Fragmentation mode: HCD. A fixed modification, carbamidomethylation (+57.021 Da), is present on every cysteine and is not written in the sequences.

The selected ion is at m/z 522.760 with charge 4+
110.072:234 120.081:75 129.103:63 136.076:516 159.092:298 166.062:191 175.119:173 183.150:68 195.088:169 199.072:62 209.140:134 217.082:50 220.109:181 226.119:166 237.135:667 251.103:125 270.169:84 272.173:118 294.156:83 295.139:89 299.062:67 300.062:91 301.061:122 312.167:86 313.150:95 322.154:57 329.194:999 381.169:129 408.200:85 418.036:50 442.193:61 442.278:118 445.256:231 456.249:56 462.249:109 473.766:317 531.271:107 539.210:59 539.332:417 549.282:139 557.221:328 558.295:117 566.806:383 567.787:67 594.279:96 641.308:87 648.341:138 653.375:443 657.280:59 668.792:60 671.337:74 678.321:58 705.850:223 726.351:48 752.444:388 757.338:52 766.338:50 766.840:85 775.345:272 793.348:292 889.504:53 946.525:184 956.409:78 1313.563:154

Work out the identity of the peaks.
175.119 y_1, 272.173 y_2, 329.194 y_3, 442.278 y_4, 539.332 y_5, 270.169 y_5++, 653.375 y_6, 752.444 y_7, 889.504 y_8, 445.256 y_8++, 946.525 y_9, 473.766 y_9++, 566.806 y_10++, 648.341 y_11++, 705.850 y_12++, 237.135 b_2, 462.249 b_4, 549.282 b_5, 678.321 b_6, 793.348 b_7, 956.409 b_8, 668.792 b_11++, 775.345 b_13++, 312.167 y_3-NH3, 558.295 y_10-NH3++, 531.271 b_5-H2O, 766.338 b_13-H2O++, 766.840 b_13-NH3++, 209.140 a_2, 195.088 int(GH), 199.072 int(SE-H2O), 217.082 int(SE), 226.119 int(PQ), 294.156 int(GHV), 295.139 int(PQS-H2O), 313.150 int(PQS), 381.169 int(WGH), 408.200 int(GHVN), 442.193 int(PQSE), 557.221 int(PQSED), 110.072 immonium H, 136.076 immonium Y, 159.092 immonium W

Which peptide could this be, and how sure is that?
- VHPQSEDYWGHVNPIGPR, probability 99%

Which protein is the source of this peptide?
UDP-glucuronic acid decarboxylase 1 (UXS1, Q8NBZ7), residues 211 to 228.

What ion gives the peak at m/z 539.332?
m/z 539.332, ion y_5, the last 5 residues (PIGPR), charge 1+.

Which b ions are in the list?
b2, b4, b5, b6, b7, b8, b11 and b13.